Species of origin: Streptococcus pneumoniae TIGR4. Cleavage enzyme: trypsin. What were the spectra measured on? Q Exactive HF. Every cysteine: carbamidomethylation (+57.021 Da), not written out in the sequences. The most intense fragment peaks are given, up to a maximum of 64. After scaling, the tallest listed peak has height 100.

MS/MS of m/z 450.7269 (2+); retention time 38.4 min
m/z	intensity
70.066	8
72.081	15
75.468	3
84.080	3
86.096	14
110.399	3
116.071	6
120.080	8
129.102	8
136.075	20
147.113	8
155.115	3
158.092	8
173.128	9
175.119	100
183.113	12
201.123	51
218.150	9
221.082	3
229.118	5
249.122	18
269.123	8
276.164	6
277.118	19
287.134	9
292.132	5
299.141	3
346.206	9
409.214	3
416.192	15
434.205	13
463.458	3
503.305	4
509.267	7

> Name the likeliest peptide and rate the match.
DLYYGAAK (prob. 98%)

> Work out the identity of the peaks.
201.123	a2
136.075	imm. Y
86.096	imm. L/I
346.206	y4
218.150	y2
129.102	y1-H2O
147.113	y1
509.267	y5
229.118	b2
84.080	imm. K-NH3

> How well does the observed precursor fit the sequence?
The deviation from the calculated m/z of 450.7267 is +0.4 ppm.

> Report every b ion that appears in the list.
b2.

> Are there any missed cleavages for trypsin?
Count: 0.

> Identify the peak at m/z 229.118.
Identity of m/z 229.118: b2 - the first 2 residues (DL), charge 1+.